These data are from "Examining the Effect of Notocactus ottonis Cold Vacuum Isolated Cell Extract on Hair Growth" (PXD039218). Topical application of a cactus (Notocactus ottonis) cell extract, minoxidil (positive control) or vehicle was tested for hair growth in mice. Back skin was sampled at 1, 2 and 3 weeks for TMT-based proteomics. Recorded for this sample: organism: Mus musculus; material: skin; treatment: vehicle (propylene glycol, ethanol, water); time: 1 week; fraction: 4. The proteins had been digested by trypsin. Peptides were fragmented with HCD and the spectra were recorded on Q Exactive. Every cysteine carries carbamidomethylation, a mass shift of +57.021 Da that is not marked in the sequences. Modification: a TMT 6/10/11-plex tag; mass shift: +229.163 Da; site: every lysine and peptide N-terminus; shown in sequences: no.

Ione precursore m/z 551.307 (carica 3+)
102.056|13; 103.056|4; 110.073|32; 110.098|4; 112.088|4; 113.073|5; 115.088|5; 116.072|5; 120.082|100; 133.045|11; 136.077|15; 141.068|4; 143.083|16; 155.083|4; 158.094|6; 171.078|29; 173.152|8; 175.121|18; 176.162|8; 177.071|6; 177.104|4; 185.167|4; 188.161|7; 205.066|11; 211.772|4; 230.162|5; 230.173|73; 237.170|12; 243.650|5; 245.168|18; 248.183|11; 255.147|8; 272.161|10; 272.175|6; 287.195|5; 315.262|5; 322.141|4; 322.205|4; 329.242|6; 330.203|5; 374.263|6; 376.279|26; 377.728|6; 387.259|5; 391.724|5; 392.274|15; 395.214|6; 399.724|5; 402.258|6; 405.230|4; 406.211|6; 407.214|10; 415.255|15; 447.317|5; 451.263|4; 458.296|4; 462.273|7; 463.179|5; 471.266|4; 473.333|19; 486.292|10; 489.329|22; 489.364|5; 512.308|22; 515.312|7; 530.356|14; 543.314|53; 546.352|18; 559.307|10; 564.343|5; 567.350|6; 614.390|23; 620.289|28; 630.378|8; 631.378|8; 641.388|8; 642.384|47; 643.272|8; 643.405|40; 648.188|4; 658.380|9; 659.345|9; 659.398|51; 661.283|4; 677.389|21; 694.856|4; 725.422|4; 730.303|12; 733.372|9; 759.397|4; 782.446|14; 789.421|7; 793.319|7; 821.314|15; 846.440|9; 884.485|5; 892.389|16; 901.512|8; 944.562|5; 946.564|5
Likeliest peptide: GQAGVM[+15.9949]GFP[+15.9949]GP[+15.9949]K, probability 0.75
Observed mass: 1650.899 Da
Ions assigned: {"Imm-F": 120.08, "cleaved tag": 230.17, "y2 2+": 245.17, "b1": 287.20, "y4 2+": 330.20, "y1": 376.28, "a2": 387.26, "b2": 415.26, "a3": 458.30, "b3": 486.29, "y2": 489.33, "b4": 543.31, "y3": 546.35, "a5": 614.39, "y4-H2O": 641.39, "b5": 642.38, "y4": 659.40, "b6-CH4SO": 725.42, "b7-CH4SO": 782.45, "b6": 789.42, "b7": 846.44}